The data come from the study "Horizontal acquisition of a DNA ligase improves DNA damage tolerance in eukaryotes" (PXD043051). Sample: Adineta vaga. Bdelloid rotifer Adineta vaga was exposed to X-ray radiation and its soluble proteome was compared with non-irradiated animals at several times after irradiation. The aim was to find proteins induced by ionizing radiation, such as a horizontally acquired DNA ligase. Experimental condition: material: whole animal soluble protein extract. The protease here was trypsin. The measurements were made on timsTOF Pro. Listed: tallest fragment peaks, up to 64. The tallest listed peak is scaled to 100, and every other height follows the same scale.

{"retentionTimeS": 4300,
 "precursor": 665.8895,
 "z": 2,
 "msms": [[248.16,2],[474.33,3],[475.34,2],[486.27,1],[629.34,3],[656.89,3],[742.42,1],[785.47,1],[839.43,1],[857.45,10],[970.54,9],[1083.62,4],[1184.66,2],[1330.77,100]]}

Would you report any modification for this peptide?
No, none to report.

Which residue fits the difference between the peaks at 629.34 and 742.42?
The difference is 113.08, which corresponds to leucine or isoleucine (L/I), residue mass 113.08.

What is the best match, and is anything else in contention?
RPIFDIDLLTK
Confidence: high
Could also be: none close

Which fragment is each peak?
y(2)	248.16
y(4)	474.33
b(5)	629.34
precursor-H2O^2+	656.89
b(6)	742.42
b(7)-H2O	839.43
b(7)	857.45
b(8)	970.54
b(9)	1083.62
b(10)	1184.66
precursor	1330.77

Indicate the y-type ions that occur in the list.
y2 and y4.

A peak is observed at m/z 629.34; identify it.
Peak m/z 629.34 -> b(5): the first 5 residues (RPIFD), charge 1+.